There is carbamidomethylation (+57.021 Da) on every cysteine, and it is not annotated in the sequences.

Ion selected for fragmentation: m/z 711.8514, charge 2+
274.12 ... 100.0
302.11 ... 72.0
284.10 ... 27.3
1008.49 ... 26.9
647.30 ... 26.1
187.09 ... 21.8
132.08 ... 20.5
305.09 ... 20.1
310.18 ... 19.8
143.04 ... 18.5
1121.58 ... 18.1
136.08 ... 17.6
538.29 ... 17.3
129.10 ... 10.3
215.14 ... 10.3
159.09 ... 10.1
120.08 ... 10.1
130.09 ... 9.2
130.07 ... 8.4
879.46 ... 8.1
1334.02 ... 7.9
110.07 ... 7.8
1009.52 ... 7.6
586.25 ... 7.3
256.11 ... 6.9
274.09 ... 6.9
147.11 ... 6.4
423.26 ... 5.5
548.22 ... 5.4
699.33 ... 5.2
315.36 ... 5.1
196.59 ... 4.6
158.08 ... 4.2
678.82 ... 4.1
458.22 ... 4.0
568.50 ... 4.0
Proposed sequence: DWIENNLDIYK (confidence 99%)
Intensity explained: 62%
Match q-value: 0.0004
Protein match: TFIID subunit TAF5 NTD2 domain-containing protein (SMACR_04450, A0A8S8ZYJ8)
Location: 115-125
Species: Sordaria macrospora
Neutral mass: 1421.688 Da
Fragment annotation: y1-H2O 129.10; y1-NH3 130.09; Imm-Y 136.08; y1 147.11; Imm-W 159.09; a2 274.12; b2-H2O 284.10; b2 302.11; y2 310.18; y3 423.26; y4 538.29; y7 879.46; y8 1008.49; y9 1121.58

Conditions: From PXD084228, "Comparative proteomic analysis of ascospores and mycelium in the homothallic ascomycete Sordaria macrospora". In terms of species, the sample is from Sordaria macrospora. Experimental condition: genotype: wild type; medium: SWG medium. Peptides were produced with trypsin as the protease. Recorded with HCD fragmentation (instrument: Q Exactive HF).